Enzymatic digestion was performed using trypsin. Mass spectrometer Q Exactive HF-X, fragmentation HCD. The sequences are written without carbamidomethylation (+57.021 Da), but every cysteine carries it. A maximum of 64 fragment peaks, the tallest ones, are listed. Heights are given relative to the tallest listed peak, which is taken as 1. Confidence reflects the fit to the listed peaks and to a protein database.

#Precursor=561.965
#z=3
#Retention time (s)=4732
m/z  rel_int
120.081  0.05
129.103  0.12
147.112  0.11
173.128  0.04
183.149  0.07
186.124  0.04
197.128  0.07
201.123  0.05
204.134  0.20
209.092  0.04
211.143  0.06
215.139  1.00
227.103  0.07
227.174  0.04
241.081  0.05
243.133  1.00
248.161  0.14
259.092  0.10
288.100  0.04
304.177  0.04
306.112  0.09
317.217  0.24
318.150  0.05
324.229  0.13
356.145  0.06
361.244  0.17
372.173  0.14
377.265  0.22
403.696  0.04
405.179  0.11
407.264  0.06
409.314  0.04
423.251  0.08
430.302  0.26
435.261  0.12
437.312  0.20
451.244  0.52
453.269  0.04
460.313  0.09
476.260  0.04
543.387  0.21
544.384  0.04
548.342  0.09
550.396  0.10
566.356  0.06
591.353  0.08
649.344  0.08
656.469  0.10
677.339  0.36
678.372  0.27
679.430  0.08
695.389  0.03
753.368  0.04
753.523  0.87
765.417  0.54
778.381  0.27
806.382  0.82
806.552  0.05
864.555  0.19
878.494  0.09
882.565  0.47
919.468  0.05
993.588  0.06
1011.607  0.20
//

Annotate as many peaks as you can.
147.112	y1
248.161	y2
361.244	y3
460.313	y4
591.353	y5
765.417	y7
878.494	y8
304.177	b2
451.244	b3
677.339	b5
806.382	b6
403.696	b6^2
919.468	b7
129.103	y1-18
423.251	a3
649.344	a5
288.100	int(SSM-18)
306.112	int(SSM)
318.150	int(SMV)
356.145	int(PEE)
405.179	int(SSMV)
120.081	immonium F

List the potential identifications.
RFFPEEISSMVLTK, probability 0.99
Further peaks fit a co-eluting peptide: LEEPILLLGK [z=2] - y2 204.134, b2 243.133, y3 317.217, b3 372.173, y4 430.302, y5 543.387, y6 656.469, y7 753.523, y8 882.565, y9 1011.607